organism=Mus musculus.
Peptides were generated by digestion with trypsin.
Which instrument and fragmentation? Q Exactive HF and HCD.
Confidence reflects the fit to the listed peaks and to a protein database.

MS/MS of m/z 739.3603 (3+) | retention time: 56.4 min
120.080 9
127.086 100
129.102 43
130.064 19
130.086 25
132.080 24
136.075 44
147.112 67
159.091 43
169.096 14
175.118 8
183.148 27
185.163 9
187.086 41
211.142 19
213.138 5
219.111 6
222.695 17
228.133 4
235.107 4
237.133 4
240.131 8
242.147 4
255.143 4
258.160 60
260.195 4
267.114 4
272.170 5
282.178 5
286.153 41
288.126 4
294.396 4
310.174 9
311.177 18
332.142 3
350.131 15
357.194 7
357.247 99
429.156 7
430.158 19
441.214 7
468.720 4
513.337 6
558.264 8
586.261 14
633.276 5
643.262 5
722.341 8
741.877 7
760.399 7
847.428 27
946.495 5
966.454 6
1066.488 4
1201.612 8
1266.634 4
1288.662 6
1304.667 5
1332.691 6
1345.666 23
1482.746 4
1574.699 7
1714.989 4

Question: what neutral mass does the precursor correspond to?
It comes to 2215.059 Da, via (m/z − 1.00728) × 3.

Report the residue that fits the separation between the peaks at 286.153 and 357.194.
Gap of 71.041 observed, consistent with residue mass 71.037 for alanine (A).

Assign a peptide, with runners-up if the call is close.
VWAYDVHGSGPTVSSC(+57.02)GVPIK
Estimated confidence: 99%

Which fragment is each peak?
y3: 357.247
y1: 147.112
a2: 258.160
imm. Y: 136.075
y1-H2O: 129.102
imm. W: 159.091
b2: 286.153
y8: 847.428
internal PI-CO: 183.148
y1-NH3: 130.086
y14: 1345.666
internal PI: 211.142
internal AYD: 350.131
y12: 1201.612
y15++: 741.877
b3: 357.194
y7: 760.399
y13: 1288.662
y5: 513.337
y9: 946.495
internal VH: 237.133
y15: 1482.746
internal AY: 235.107
y2: 260.195